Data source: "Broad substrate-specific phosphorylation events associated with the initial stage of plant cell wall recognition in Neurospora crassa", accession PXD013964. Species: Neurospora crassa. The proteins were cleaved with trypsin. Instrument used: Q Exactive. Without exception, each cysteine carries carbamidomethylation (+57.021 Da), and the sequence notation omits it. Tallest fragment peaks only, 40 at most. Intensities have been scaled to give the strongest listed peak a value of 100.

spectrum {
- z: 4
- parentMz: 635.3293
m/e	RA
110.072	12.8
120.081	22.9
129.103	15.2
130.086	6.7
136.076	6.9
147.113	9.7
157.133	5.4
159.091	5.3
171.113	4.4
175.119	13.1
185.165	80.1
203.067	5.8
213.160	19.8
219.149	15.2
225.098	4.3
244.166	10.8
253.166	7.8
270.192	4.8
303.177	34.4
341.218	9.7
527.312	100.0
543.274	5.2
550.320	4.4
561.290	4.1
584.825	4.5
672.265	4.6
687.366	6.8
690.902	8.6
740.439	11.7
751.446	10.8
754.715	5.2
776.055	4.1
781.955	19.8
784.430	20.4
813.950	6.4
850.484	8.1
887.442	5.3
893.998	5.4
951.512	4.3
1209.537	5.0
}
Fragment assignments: 175.119 [y1] | 303.177 [y3] | 784.430 [y8] | 527.312 [y10^2] | 584.825 [y11^2] | 690.902 [y13^2] | 740.439 [y14^2] | 813.950 [y15^2] | 776.055 [y22^3] | 213.160 [b2] | 781.955 [y15-64^2] | 185.165 [a2] | 171.113 [IG internal] | 203.067 [SD internal] | 225.098 [SH internal] | 270.192 [LR internal] | 110.072 [H immonium]
Best hit: LVSDGTDSHM(ox)VLVDLRPIGVDGAR
How sure: probable
Modified residues: oxidation on M10
Elemental formula: C107H180N32O37S
Precursor error: -1.1 ppm
Explained intensity: 66%
Backbone bonds with an ion: 9 of 23
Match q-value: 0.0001
Protein match: Serine hydroxymethyltransferase, cytosolic (for, P34898)
Organism: Neurospora crassa
Measured neutral mass: 2537.288 Da
Stretches of unproven order: L1-V2, S3-H9, L12-V13, L15-R16, P17-D21, G22-A23